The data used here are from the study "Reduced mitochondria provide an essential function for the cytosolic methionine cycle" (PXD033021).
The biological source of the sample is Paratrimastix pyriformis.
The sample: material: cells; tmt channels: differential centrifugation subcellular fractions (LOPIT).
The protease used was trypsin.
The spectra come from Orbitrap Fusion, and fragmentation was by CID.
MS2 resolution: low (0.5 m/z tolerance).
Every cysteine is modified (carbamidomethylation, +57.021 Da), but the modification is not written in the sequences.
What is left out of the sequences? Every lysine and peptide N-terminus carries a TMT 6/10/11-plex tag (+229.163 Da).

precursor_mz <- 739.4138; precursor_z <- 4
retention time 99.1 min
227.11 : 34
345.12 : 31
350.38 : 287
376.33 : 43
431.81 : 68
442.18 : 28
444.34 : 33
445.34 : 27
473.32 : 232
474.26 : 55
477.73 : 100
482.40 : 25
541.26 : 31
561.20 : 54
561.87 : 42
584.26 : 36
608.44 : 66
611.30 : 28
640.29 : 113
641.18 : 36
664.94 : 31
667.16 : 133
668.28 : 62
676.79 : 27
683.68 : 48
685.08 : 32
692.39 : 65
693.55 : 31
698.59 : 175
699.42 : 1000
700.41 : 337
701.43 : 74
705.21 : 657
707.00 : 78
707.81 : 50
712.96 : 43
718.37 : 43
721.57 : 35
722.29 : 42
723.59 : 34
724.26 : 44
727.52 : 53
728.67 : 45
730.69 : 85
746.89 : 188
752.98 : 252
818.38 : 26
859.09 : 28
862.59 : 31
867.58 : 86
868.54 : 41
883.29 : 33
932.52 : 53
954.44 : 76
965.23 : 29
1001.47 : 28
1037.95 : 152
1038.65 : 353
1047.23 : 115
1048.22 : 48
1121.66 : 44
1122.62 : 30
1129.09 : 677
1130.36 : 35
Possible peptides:
* TPLVQDAPKPEVQ(deam)ETYPEPK | 0.95
Precursor error: +0.1 ppm
Intensity explained: 58%
Backbone bonds with an ion: 9 of 19
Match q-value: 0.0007
Protein match: NAD(P) transhydrogenase, mitochondrial (PAPYR_8461, B0F474)
Protein positions: 515-534
Species: Paratrimastix pyriformis
Order not shown by the fragments: T1-L3, Q5-A7, P8-K9, P10-V12, Q13-T15, P17-E18
Fragment annotation:
| m/z | ion |
|---|---|
| 699.42 | y4 |
| 1129.09 | b16²⁺ |
| 705.21 | b9²⁺ |
| 700.41 | y4+i |
| 350.38 | y4²⁺ |
| 473.32 | y2 |
| 1037.95 | b15-H2O²⁺ |
| 1047.23 | b15²⁺ |
| 640.29 | b4 |
| 477.73 | b7²⁺ |
| 867.58 | b12²⁺ |
| 954.44 | b7 |
| 474.26 | y2+i |
| 376.33 | y1 |
| 641.18 | b4+i |
| 541.26 | b3 |
| 862.59 | y5 |